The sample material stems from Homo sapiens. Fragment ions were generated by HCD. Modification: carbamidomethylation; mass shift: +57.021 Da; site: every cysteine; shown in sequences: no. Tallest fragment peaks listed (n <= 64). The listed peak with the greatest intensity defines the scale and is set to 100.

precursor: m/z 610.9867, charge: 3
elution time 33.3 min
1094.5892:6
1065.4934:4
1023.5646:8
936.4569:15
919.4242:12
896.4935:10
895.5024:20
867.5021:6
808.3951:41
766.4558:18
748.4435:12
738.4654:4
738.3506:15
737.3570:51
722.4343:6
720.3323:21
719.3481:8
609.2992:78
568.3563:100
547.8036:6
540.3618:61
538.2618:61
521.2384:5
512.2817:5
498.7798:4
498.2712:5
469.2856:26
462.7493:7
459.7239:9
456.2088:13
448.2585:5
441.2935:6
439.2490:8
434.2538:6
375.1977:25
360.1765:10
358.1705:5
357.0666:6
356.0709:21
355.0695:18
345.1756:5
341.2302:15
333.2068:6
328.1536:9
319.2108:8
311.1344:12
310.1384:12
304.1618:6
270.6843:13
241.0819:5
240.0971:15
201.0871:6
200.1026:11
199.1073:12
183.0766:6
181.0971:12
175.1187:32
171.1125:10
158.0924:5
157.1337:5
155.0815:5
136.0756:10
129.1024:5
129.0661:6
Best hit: KRQ(+0.98)VPREQAQAYAER
P(correct): 55%
Close rivals: KRQVPR(+0.98)EQAQAYAER (confidence 30%)
The doubt is over which residue is modified.
Ion assignments (top candidate):
- y5, 609.2992
- y4, 538.2618
- y6, 737.3570
- y7, 808.3951
- y1, 175.1187
- y3, 375.1977
- y6-17, 720.3323
- b7, 895.5024
- b6, 766.4558
- y8, 936.4569
- y8-17, 919.4242
- b6-18, 748.4435
- int QA, 200.1026
- y6-18^2, 360.1765
- Y immonium, 136.0756
- y8-18^2, 459.7239
- b7-18^2, 439.2490
- b8, 1023.5646
- y6-18, 719.3481
- int AE-18, 183.0766
- y2, 304.1618
- b9^2, 547.8036
- b9, 1094.5892
- int AE, 201.0871
- y3-17, 358.1705
- y4-17, 521.2384
- y1-17, 158.0924
- b7^2, 448.2585
- b8^2, 512.2817
- y9, 1065.4934